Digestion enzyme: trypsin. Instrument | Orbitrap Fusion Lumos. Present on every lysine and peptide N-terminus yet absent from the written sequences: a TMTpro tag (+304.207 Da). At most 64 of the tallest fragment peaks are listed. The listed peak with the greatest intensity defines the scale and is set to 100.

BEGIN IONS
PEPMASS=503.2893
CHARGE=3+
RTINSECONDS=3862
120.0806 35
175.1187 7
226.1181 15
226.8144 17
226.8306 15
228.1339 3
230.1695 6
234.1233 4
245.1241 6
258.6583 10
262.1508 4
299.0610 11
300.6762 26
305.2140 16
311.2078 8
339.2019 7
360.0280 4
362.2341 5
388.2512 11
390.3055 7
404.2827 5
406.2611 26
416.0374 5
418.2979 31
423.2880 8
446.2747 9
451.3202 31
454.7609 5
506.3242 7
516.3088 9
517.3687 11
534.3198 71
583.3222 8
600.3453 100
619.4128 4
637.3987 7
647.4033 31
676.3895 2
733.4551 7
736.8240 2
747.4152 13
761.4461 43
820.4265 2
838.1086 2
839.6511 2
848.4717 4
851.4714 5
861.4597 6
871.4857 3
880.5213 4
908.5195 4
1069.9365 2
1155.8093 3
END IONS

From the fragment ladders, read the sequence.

Precursor m/z = 503.2893, charge = 3+, neutral mass = 1506.846 Da.

Here is the y series, read from the C-terminus and starting from water plus a proton (19.018):
y1 175.1187: +156.1009 = R
y2 262.1508: +87.0321 = S
y4 446.2747: +184.1239 = a gap that may be A + L/I (this step gives no order)
y6 600.3453: +154.0706 = a gap that may be G + P (this step gives no order)
y7 747.4152: +147.0699 = F
y8 861.4597: +114.0445 = N
Delta mass, final y ion to intact peptide (MH+): 646.39 = a gap that may be R + W, after taking off the terminal +304.21 (this step gives no order)

We read the b series from the N-terminus, starting from a proton (1.007):
b1 406.2611: +405.2538 = T with the terminal +304.21
b2 534.3198: +128.0587 = Q
b3 647.4033: +113.0835 = L/I
b4 761.4461: +114.0428 = N
b5 908.5195: +147.0734 = F

Reading, N- to C-terminus: TQLNF[154.0706][184.1239]SR (unresolved stretches are given as masses). Any L could be I.

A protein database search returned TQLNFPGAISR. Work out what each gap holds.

The gap of 154.0706 is PG, calculated 154.074.
The gap of 184.1239 is AI, calculated 184.121.
Whole peptide: calculated 1506.848 Da, measured 1506.846.

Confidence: 99%
Explained peaks: y6 (600.3453), b2 (534.3198), b4 (761.4461), immonium F (120.0806), b3 (647.4033), b1 (406.2611), y6(2+) (300.6762), intact tag (305.2140), int PGA (226.1181), y7 (747.4152), y4 (446.2747), b2-H2O (516.3088), y6-NH3 (583.3222), a4 (733.4551), int PGAI (339.2019), a2 (506.3242), y1 (175.1187), y8 (861.4597), y2-NH3 (245.1241), b5 (908.5195), a3 (619.4128), a5 (880.5213), y2 (262.1508), int LN (228.1339)